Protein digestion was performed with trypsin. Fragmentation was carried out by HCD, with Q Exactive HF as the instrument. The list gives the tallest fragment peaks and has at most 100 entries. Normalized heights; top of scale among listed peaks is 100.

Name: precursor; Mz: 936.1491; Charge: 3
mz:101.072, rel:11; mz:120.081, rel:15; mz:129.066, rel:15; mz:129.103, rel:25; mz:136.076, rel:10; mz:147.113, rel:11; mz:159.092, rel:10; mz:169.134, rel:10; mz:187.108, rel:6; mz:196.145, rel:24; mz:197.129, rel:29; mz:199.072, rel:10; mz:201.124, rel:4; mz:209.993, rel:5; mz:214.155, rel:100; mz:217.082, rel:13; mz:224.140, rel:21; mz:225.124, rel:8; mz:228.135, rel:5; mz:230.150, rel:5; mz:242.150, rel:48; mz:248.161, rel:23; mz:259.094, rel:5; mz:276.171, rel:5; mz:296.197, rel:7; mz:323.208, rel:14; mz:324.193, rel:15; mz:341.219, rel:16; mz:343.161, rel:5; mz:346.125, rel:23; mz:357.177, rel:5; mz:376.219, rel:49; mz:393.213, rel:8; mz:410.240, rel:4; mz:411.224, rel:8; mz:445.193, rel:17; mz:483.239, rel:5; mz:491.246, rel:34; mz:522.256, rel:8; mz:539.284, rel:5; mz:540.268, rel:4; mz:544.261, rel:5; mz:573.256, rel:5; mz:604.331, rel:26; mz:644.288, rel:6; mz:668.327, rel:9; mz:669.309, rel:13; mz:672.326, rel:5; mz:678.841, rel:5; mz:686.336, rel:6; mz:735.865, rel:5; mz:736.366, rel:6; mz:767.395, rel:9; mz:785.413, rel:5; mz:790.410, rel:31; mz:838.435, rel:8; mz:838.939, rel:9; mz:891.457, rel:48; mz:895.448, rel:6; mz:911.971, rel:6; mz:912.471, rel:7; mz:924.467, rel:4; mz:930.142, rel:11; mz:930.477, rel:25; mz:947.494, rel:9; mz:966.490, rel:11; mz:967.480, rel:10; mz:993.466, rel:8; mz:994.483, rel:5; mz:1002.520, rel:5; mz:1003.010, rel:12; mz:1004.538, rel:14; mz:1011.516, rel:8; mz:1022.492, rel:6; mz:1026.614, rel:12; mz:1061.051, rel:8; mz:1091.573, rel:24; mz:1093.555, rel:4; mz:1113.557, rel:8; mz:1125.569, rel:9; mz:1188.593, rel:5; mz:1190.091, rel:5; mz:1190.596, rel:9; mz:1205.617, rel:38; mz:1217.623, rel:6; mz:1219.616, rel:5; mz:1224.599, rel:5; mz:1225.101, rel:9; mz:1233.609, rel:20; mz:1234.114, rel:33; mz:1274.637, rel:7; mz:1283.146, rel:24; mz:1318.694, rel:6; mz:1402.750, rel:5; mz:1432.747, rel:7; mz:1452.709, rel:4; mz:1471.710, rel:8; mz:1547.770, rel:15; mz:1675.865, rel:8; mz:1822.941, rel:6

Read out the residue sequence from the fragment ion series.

The precursor ion at m/z 936.1491 carries charge 3+, so its neutral mass is 2805.425 Da.

y ladder as read from the C-terminus, with water plus a proton (19.018) as the base:
y1 147.113: +128.095 = K
y2 248.161: +101.048 = T
y(n) 376.219: +128.058 = a gap consistent with Q, or A + G
y(n) 491.246: +115.027 = D
y(n) 604.331: +113.085 = L/I
y(n) 790.410: +186.079 = W
y(n) 891.457: +101.047 = T
y(n) 1004.538: +113.081 = L/I
y(n) 1091.573: +87.035 = S
y(n) 1205.617: +114.044 = N
y(n) 1318.694: +113.077 = L/I
y(n) 1432.747: +114.053 = N
y(n) 1547.770: +115.023 = D
y(n) 1675.865: +128.095 = K
y(n) 1822.941: +147.076 = F
MH+ exceeds the last y ion by 983.49, corresponding to an unread stretch

b series, read from the N-terminus, starting from a proton (1.007):
b2 242.150: +241.143 = a gap consistent with L/I + Q
b3 341.219: +99.069 = V
b(n) 686.336: +345.117 = an unread stretch

From b 686.336, y 1822.941 and the neutral mass: 298.16 = an unread stretch

What the steps support is [241.143]V[345.117][298.16]FKDNLNSLTWLD[128.058]TK; they leave the rest open. I and L are not distinguished.

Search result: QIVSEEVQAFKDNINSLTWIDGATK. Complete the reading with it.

241.143: QI, 241.143 by calculation
345.117: SEE, 345.117 by calculation
298.16: VQA, 298.164 by calculation
128.058: GA, 128.059 by calculation
Its calculated mass is 2805.418 Da, and the precursor gives 2805.425.

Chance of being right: 99%
Peak assignments: {"a2+": 214.16, "y4+": 376.22, "y8+": 891.46, "b2+": 242.15, "y11+": 1205.62, "y5+": 491.25, "y22++ M+1": 1234.11, "y7+": 790.41, "y6+": 604.33, "y1-H2O+": 129.10, "parent-NH3+++": 930.48, "y23++": 1283.15, "y10+": 1091.57, "internal-SEE": 346.13, "y2+": 248.16, "b2-H2O+": 224.14, "y22++": 1233.61, "internal-VSEE": 445.19, "b3+": 341.22, "b3-NH3+": 324.19, "y14+": 1547.77, "internal-GA": 129.07, "imm F": 120.08, "y9+": 1004.54, "b3-H2O+": 323.21, "internal-SE": 217.08, "b6-NH3+": 669.31, "y18-NH3++": 1003.01, "parent-H2O+++": 930.14, "b9-H2O+": 966.49, "y1+": 147.11, "a1+": 101.07, "b9-NH3+": 967.48, "imm W": 159.09, "internal-SE-H2O": 199.07, "y17++": 947.49, "y21++ M+1": 1190.60, "b6-H2O+": 668.33, "y15++ M+1": 838.94, "y22-NH3++": 1225.10, "y20++": 1125.57, "b7-H2O+": 767.40, "b10-H2O+": 1113.56, "y15+": 1675.87, "b13-NH3+": 1471.71, "b2-NH3+": 225.12, "y18++": 1011.52, "y15++": 838.44, "b4-NH3+": 411.22, "y19++": 1061.05, "y23-NH3++": 1274.64, "y16++ M+1": 912.47, "y13+": 1432.75, "b8-H2O+": 895.45, "b6+": 686.34, "internal-VS": 187.11, "y16+": 1822.94, "y12+": 1318.69, "b13-H2O++ M+1": 736.37, "y16++": 911.97, "b5-H2O+": 539.28, "internal-VQ": 228.14, "internal-EVQ": 357.18, "y11-NH3+": 1188.59, "y21++": 1190.09, "internal-FK": 276.17, "y18-H2O++": 1002.52, "internal-EE": 259.09, "b13-H2O++": 735.87, "b12-H2O++": 678.84, "y2-H2O+": 230.15, "y22-H2O++": 1224.60, "internal-DNI": 343.16, "internal-SL": 201.12, "b5-NH3+": 540.27, "b4-H2O+": 410.24}